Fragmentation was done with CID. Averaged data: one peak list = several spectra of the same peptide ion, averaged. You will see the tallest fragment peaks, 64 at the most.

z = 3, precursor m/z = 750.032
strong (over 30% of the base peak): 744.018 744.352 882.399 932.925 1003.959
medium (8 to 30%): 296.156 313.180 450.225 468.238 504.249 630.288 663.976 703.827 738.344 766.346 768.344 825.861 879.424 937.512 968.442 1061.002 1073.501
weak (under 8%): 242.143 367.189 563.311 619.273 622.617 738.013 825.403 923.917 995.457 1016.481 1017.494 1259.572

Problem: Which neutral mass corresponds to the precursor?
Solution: Subtract 1.00728 from the m/z and multiply the result by 3: 2247.074 Da.

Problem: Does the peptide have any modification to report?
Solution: The answer is no.

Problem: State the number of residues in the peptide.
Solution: Residue count: 19.

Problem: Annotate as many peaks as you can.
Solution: b2 at 242.14, b3-17 at 296.16, b3 at 313.18, b4-17 at 367.19, b5-17 at 468.24, y4 at 504.25, y5 at 619.27, y10^2 at 630.29, y11^2 at 703.83, precursor-18^3 at 744.02, precursor-17^3 at 744.35, y6 at 766.35, y12^2 at 768.34, y13^2 at 825.86, y7 at 879.42, y14^2 at 882.40, y15-18^2 at 923.92, y15^2 at 932.93, y16^2 at 968.44, y17-17^2 at 995.46, y17^2 at 1003.96, y8 at 1016.48, y8+i at 1017.49, y9 at 1073.50, y10 at 1259.57

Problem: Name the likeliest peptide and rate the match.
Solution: QLAATLDEFWGHLFDYHGK
Certainty: 0.99

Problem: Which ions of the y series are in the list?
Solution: y4, y5, y6, y7, y8, y9, y10, y11, y12, y13, y14, y15, y16 and y17.

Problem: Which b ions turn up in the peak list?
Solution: b2 and b3.

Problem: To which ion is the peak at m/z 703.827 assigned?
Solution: Ion y11^2 is the peak at m/z 703.827: the last 11 residues (FWGHLFDYHGK), charge 2+.